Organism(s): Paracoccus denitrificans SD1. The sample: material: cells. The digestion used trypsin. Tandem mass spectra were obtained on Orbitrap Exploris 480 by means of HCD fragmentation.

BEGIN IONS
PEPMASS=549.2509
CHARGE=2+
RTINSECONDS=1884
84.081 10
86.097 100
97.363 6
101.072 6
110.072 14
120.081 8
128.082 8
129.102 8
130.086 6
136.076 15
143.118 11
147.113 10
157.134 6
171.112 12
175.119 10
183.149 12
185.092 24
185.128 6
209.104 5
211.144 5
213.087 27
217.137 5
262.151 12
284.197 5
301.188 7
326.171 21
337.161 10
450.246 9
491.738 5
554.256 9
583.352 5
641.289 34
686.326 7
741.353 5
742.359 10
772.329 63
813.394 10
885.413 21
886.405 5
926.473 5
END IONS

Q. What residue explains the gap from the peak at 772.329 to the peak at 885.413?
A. They sit 113.084 apart, and that matches leucine or isoleucine (L/I) (residue mass 113.084).

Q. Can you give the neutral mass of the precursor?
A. By the relation M = (m/z − 1.00728) × 2, M is 1096.487 Da.

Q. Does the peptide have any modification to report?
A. Nope.

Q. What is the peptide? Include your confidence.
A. DPIMSYESR, 0.99

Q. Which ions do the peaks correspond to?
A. imm L/I at 86.097; imm Y at 136.076; y1 at 175.119; int(PI-CO) at 183.149; a2 at 185.092; int(PI) at 211.144; b2 at 213.087; y2 at 262.151; b3 at 326.171; y8++ at 491.738; y4 at 554.256; y5 at 641.289; y6 at 772.329; y7 at 885.413

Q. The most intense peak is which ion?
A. Identity of m/z 86.097: imm L/I - the immonium ion of leucine or isoleucine.